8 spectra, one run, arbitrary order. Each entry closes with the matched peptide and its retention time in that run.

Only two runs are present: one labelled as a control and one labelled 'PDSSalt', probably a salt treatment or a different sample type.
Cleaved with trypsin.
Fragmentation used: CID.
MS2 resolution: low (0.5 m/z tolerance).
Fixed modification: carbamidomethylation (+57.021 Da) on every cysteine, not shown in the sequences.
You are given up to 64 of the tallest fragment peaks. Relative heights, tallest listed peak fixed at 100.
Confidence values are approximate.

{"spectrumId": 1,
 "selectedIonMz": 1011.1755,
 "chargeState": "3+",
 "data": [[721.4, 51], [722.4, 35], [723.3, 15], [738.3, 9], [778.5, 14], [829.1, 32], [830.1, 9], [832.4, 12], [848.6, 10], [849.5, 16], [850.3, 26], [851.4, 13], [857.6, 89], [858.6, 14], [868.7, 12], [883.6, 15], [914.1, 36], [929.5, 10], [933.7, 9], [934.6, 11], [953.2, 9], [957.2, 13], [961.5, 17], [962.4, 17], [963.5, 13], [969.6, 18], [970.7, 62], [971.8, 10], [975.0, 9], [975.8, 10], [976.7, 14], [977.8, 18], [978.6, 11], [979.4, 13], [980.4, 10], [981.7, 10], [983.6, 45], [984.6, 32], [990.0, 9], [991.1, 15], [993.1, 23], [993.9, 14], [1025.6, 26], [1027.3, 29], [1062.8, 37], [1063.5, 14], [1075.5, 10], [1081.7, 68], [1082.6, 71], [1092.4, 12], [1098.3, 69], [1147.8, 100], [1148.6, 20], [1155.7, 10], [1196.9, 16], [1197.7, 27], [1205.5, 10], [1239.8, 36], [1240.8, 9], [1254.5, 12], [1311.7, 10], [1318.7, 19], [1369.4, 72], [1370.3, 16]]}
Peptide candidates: {"YMDNDVVAAIILGTGTNAAYVEHANAIPK": "99%"}
Identified fragments: y15++ (778.5) | y16++ (829.1) | y17++ (857.6) | y18++ (914.1) | y19++ (970.7) | y20++ (1027.3) | y21++ (1062.8) | y22++ (1098.3) | y23++ (1147.8) | y26++ (1311.7) | y27++ (1369.4) | b6 (738.3) | b9 (979.4) | b10 (1092.4) | b11 (1205.5) | b12 (1318.7) | b10-NH3 (1075.5) | b9 13C (980.4)
Recorded at 83.0 min

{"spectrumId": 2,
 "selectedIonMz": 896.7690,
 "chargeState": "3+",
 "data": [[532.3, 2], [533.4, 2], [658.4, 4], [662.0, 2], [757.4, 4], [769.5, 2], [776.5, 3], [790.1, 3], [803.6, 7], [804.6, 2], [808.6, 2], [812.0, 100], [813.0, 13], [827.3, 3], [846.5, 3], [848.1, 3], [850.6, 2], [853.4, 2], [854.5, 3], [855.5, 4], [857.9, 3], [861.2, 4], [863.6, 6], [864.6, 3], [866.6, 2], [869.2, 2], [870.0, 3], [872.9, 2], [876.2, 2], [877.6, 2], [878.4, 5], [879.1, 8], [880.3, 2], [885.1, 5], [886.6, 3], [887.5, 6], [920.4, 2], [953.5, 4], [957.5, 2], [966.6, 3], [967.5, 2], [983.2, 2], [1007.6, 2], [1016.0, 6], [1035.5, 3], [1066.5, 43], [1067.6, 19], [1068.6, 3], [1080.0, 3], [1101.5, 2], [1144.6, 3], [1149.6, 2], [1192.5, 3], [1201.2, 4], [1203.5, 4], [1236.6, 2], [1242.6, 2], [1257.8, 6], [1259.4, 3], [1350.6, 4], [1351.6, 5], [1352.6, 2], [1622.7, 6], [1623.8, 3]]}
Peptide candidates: {"VGSHITEATGIPCESNDYVQELLR": "99%"}
Identified fragments: y5 (658.4) | y6 (757.4) | y7 (920.4) | y8 (1035.5) | y9 (1149.6) | y10 (1236.6) | y13 (1622.7) | y13++ (812.0) | b10 (953.5) | b11 (1066.5) | b16++ (827.3) | b18++ (966.6) | b19++ (1016.0) | b20++ (1080.0) | b21++ (1144.6) | b22++ (1201.2) | b11 13C (1067.6) | y13 13C (1623.8)
Recorded at 66.1 min

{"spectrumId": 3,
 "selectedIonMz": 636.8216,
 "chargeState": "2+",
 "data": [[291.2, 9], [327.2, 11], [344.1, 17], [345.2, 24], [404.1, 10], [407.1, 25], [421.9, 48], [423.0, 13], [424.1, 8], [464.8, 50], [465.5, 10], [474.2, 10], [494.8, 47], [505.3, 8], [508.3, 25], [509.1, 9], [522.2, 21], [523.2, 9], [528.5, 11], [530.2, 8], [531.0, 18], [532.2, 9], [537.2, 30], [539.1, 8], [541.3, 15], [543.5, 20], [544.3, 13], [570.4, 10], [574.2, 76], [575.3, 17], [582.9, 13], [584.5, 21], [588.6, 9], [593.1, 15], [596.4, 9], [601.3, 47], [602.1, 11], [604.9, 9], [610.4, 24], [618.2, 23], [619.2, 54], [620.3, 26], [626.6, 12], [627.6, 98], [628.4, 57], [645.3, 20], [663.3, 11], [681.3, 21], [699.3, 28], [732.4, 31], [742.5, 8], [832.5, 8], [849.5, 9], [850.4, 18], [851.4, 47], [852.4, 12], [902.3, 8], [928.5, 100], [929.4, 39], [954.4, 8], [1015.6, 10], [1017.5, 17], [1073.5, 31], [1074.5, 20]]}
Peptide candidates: {"SVASPVSAPACAR": "99%"}
Identified fragments: y5 (574.2) | y6 (645.3) | y7 (732.4) | y9 (928.5) | y9++ (464.8) | y10 (1015.6) | y10++ (508.3) | b4 (345.2) | b6 (541.3) | b8 (699.3) | b4-H2O (327.2) | b8-H2O (681.3) | b10-H2O (849.5) | p-H2O++ (627.6) | y5 13C (575.3) | y9 13C (929.4)
Recorded at 30.5 min

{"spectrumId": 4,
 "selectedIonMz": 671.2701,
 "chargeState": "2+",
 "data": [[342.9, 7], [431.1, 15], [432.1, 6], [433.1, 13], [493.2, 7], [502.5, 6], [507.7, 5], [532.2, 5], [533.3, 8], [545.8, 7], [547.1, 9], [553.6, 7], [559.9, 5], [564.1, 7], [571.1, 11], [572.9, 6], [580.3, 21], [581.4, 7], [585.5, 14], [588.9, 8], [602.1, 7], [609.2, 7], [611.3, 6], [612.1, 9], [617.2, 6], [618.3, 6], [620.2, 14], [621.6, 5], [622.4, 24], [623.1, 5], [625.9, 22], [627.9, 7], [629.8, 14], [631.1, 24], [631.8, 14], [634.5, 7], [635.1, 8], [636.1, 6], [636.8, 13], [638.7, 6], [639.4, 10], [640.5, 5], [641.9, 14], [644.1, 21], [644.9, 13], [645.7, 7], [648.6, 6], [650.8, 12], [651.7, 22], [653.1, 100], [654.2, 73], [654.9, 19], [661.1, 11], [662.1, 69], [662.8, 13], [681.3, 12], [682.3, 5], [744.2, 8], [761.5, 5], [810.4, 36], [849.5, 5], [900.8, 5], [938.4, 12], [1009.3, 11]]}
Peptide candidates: {"DGCAQETSSSSGR": "99%"}
Identified fragments: y5 (493.2) | y6 (580.3) | y7 (681.3) | y8 (810.4) | y9 (938.4) | y10 (1009.3) | y11++ (585.5) | b5 (532.2) | b6 (661.1) | b8 (849.5) | b6-NH3 (644.1) | b7-H2O (744.2) | p-H2O++ (662.1) | y6 13C (581.4) | y7 13C (682.3)
Recorded at 11.6 min

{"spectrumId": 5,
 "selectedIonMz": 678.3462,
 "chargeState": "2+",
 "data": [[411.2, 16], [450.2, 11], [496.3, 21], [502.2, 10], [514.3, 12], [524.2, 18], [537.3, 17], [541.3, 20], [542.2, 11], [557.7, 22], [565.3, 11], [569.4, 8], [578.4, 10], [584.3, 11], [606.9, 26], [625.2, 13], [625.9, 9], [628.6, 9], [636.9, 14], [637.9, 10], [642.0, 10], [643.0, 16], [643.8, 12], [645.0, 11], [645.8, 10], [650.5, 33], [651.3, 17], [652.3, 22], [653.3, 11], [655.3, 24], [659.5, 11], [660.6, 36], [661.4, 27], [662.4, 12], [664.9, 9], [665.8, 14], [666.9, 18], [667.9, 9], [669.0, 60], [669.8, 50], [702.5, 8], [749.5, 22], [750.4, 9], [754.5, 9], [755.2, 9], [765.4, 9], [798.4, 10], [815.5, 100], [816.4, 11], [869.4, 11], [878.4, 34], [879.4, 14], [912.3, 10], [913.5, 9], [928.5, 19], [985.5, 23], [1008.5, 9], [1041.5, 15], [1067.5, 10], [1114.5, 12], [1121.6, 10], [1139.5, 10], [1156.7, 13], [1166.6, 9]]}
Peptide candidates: {"LSNYEVINFEK": "99%"}
Identified fragments: y4 (537.3) | y5 (650.5) | y6 (749.5) | y7 (878.4) | y8 (1041.5) | y9++ (578.4) | a4 (450.2) | p-H2O++ (669.0) | y5 13C (651.3) | y6 13C (750.4) | y7 13C (879.4)
Recorded at 53.1 min

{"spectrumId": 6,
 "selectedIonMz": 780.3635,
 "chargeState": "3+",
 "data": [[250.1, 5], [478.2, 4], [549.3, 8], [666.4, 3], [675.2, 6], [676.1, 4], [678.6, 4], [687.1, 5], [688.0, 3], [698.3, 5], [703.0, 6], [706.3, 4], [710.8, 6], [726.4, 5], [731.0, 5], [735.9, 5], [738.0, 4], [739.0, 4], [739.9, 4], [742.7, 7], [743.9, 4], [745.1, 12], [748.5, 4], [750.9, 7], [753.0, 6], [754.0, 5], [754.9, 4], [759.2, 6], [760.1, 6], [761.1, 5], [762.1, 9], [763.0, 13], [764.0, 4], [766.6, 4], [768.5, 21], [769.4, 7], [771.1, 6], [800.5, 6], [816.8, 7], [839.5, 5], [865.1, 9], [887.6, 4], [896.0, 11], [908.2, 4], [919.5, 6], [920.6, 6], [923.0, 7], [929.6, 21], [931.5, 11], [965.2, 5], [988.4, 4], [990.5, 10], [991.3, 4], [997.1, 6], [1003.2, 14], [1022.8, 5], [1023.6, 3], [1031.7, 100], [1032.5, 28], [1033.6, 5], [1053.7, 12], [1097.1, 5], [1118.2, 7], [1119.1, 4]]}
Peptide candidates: {"NYGFEEVNHQMAEQLAMISK": "99%"}
Identified fragments: y4 (478.2) | y5 (549.3) | y8 (919.5) | y9 (990.5) | y13++ (750.9) | y14++ (800.5) | y15++ (865.1) | y16++ (929.6) | y17++ (1003.2) | y18++ (1031.7) | b11++ (675.2) | b12++ (710.8) | b15++ (896.0) | b16++ (931.5) | b18++ (1053.7) | b19++ (1097.1) | a2 (250.1) | y9 13C (991.3)
Recorded at 70.8 min

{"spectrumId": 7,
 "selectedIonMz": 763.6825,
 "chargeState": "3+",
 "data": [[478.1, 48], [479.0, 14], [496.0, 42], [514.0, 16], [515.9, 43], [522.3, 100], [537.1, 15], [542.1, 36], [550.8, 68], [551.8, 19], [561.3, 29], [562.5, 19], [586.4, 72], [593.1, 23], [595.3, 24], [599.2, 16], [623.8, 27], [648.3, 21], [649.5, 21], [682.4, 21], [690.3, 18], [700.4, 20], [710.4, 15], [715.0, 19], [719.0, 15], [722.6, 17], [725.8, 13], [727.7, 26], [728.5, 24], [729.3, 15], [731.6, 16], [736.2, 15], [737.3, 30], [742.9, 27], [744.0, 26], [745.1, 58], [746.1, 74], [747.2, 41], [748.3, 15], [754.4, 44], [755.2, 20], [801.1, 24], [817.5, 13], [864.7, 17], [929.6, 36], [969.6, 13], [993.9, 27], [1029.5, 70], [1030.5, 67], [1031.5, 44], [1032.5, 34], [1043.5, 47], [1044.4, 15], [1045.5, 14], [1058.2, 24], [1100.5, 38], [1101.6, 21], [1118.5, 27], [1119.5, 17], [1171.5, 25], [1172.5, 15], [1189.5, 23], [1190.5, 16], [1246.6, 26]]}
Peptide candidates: {"AKDQQDEGFVAGPEQQEQER": "99%"}
Identified fragments: y4 (561.3) | y6 (817.5) | y8 (1043.5) | y8++ (522.3) | y9 (1100.5) | y10 (1171.5) | y10++ (586.4) | b10 (1118.5) | b11 (1189.5) | b11++ (595.3) | b12 (1246.6) | b12++ (623.8) | b15++ (801.1) | b17++ (929.6) | b19++ (1058.2) | y9++ or b10-H2O++ (550.8) | y8 13C (1044.4) | y9 13C (1101.6) | b10 13C (1119.5) | y10 13C (1172.5) | b11 13C (1190.5)
Recorded at 32.2 min

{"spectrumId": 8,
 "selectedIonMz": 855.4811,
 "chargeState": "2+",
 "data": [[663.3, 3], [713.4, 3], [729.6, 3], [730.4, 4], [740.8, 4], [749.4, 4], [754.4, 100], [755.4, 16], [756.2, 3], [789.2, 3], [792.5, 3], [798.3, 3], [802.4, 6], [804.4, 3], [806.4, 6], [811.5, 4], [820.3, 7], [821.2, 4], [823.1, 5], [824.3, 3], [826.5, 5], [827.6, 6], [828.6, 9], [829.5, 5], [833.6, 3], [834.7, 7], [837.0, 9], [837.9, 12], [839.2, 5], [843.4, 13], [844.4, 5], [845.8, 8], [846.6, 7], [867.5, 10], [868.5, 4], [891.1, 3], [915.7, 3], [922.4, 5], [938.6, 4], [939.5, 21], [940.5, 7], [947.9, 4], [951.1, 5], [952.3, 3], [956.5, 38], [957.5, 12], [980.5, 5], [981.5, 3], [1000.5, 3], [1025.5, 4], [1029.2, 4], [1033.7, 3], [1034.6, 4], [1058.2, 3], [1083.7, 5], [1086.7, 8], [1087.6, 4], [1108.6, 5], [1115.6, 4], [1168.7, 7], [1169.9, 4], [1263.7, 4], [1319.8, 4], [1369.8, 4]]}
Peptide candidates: {"LVQNFQLLPPLGQDK": "99%"}
Identified fragments: y7 (754.4) | y8 (867.5) | y9 (980.5) | y10 (1108.6) | y12 (1369.8) | b6 (730.4) | b7 (843.4) | b8 (956.5) | b11 (1263.7) | b6-NH3 (713.4) | b7-NH3 (826.5) | b8-H2O (938.6) | b8-NH3 (939.5) | y7 13C (755.4) | b7 13C (844.4) | y8 13C (868.5) | b8-NH3 13C (940.5) | b8 13C (957.5) | y9 13C (981.5)
Recorded at 68.9 min